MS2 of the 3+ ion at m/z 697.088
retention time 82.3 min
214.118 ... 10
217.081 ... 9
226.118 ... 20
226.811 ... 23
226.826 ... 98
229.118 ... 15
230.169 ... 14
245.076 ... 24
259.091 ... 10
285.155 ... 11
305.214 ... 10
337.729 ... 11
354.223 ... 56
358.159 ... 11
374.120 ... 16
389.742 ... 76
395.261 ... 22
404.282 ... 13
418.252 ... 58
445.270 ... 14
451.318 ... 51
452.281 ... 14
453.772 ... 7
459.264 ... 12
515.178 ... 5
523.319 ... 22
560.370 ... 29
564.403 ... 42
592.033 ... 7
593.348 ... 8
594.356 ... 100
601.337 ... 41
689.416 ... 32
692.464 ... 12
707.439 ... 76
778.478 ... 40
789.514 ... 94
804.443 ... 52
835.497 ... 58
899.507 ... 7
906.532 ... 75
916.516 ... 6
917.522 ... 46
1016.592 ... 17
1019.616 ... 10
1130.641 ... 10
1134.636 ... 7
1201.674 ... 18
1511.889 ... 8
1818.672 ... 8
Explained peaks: 451.32 [y1+ +K[TMTpro]] | 564.40 [y2+ +L] | 692.46 [y3+ +Q] | 789.51 [y4+ +P] | 395.26 [y4++] | 404.28 [b1+ +[TMTpro]-V] | 560.37 [b3+ +GV] | 689.42 [b4+ +E] | 804.44 [b5+ +N[Deamidated]] | 917.52 [b6+ +L] | 1016.59 [b7+ +V] | 1130.64 [b8+ +N] | 1201.67 [b9+ +A] | 1511.89 [y11-H2O+] | 899.51 [b6-H2O+] | 285.16 [internal VNA] | 358.16 [internal EN[Deamidated]L] | 305.21 [cleaved tag]
First choice: [TMTpro]-VGVEN[Deamidated]LVNAVPQLK[TMTpro], very high
Modified residues: a TMTpro tag on the N-terminus, deamidation on N5 and a TMTpro tag on K14
Theoretical neutral mass: 2088.2440 Da
Intensity explained: 34%
Bonds covered: 12 of 13
Order not fixed by the main ion series: G2-V3

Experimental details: The enzyme used for digestion was trypsin. MS instrument: Orbitrap Fusion Lumos.